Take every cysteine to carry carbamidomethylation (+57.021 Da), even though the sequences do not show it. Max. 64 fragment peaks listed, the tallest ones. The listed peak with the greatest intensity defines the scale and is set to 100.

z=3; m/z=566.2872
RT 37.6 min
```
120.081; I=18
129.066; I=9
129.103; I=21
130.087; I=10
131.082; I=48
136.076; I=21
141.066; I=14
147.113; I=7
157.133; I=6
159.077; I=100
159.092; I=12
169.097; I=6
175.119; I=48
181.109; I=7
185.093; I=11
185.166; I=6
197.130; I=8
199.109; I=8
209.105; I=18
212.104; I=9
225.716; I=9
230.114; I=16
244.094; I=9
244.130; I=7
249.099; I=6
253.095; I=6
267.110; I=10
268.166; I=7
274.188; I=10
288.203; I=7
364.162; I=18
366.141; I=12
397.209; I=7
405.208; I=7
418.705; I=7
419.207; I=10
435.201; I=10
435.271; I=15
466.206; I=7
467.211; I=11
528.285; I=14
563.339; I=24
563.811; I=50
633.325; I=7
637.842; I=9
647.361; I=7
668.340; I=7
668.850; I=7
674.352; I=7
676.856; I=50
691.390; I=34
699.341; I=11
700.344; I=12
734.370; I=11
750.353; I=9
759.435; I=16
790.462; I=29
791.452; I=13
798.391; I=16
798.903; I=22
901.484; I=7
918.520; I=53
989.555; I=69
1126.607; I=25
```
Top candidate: TGADPEHAQVQQFLR
ID confidence: very strong
Mods: none
Monoisotopic mass: 1695.8329 Da
Precursor mass error: +4.1 ppm
Explained intensity: 69%
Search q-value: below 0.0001
Order not fixed by the main ion series: P5-E6
Peak labels:
```
120.081; I=18 <imm. F>
129.066; I=9 <int. GA>
129.103; I=21 <n/a>
130.087; I=10 <n/a>
131.082; I=48 <a(2)>
136.076; I=21 <n/a>
141.066; I=14 <b(2)-18>
147.113; I=7 <n/a>
157.133; I=6 <n/a>
159.077; I=100 <b(2)>
159.092; I=12 <n/a>
169.097; I=6 <n/a>
175.119; I=48 <y(1)>
181.109; I=7 <int. HA-28>
185.093; I=11 <n/a>
185.166; I=6 <n/a>
197.130; I=8 <n/a>
199.109; I=8 <n/a>
209.105; I=18 <int. HA>
212.104; I=9 <b(3)-18>
225.716; I=9 <n/a>
230.114; I=16 <b(3)>
244.094; I=9 <int. GAD>
244.130; I=7 <n/a>
249.099; I=6 <int. EH-18>
253.095; I=6 <n/a>
267.110; I=10 <int. EH>
268.166; I=7 <n/a>
274.188; I=10 <n/a>
288.203; I=7 <y(2)>
364.162; I=18 <int. PEH>
366.141; I=12 <n/a>
397.209; I=7 <n/a>
405.208; I=7 <n/a>
418.705; I=7 <n/a>
419.207; I=10 <n/a>
435.201; I=10 <int. PEHA>
435.271; I=15 <y(3)>
466.206; I=7 <int. EHAQ>
467.211; I=11 <n/a>
528.285; I=14 <n/a>
563.339; I=24 <y(4)>
563.811; I=50 <y(9)^2+>
633.325; I=7 <n/a>
637.842; I=9 <n/a>
647.361; I=7 <n/a>
668.340; I=7 <y(11)-17^2+>
668.850; I=7 <n/a>
674.352; I=7 <y(5)-17>
676.856; I=50 <y(11)^2+>
691.390; I=34 <y(5)>
699.341; I=11 <n/a>
700.344; I=12 <n/a>
734.370; I=11 <y(12)^2+>
750.353; I=9 <n/a>
759.435; I=16 <n/a>
790.462; I=29 <y(6)>
791.452; I=13 <n/a>
798.391; I=16 <y(14)^2+>
798.903; I=22 <n/a>
901.484; I=7 <y(7)-17>
918.520; I=53 <y(7)>
989.555; I=69 <y(8)>
1126.607; I=25 <y(9)>
```

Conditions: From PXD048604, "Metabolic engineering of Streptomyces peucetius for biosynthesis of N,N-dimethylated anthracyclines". The sample was obtained from Streptomyces peucetius subsp. caesius. Proteolysis was carried out with trypsin. Peptides were fragmented with HCD and the spectra were recorded on Q Exactive HF.